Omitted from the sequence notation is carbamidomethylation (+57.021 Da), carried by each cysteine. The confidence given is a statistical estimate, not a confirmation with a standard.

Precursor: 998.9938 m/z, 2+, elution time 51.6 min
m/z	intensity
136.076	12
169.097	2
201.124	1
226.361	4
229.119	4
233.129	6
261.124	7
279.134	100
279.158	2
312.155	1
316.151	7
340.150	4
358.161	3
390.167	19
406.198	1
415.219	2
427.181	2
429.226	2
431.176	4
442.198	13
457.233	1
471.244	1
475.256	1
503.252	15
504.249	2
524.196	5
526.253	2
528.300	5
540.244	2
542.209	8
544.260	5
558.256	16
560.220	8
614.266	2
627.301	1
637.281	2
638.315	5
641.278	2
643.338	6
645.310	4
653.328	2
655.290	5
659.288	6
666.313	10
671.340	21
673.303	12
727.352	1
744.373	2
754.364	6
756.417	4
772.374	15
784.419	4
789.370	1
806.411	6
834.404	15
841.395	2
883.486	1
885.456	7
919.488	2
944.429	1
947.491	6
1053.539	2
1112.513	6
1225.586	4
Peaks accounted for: 279.134 y2 | 442.198 y3 | 944.429 y7 | 358.161 b3 | 560.220 b5 | 673.303 b6 | 772.374 b7 | 885.456 b8 | 1053.539 b10 | 261.124 y2-H2O | 666.313 y5-H2O | 340.150 b3-H2O | 427.181 b4-H2O | 542.209 b5-H2O | 655.290 b6-H2O | 754.364 b7-H2O | 645.310 a6 | 744.373 a7 | 169.097 PA internal | 201.124 LS internal | 229.119 DL internal | 316.151 DLS internal | 390.167 PYE internal | 406.198 YEI internal | 415.219 SDIV internal | 431.176 DLSD internal | 503.252 PYEI internal | 558.256 PAPYE internal | 671.340 PAPYEI internal | 136.076 imm Y
ID: EDLSDIVLPAPYEIYPY
How sure: 99%
Modified residues: none
Chemical formula: C95H137N17O30
Monoisotopic mass: 1995.9717 Da
Error: +0.7 ppm
Explained intensity: 73%
Backbone bonds with an ion: 8 of 16
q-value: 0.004
Observed mass: 1995.973 Da
Peptide ends: one end was not made by the enzyme

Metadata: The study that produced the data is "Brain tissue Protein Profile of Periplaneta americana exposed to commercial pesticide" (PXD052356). Derived from Periplaneta americana. Proteome of brain tissue from American cockroaches killed by exposure to a commercial pesticide (Laxman Rekha) was profiled to identify proteins expressed under pesticide stress. A single pooled brain lysate from treated insects was analysed. Sample details: material: brain tissue; treatment: commercial pesticide (Laxman Rekha). Digest: trypsin. The mass spectrometer used was Q Exactive, with HCD as the fragmentation method.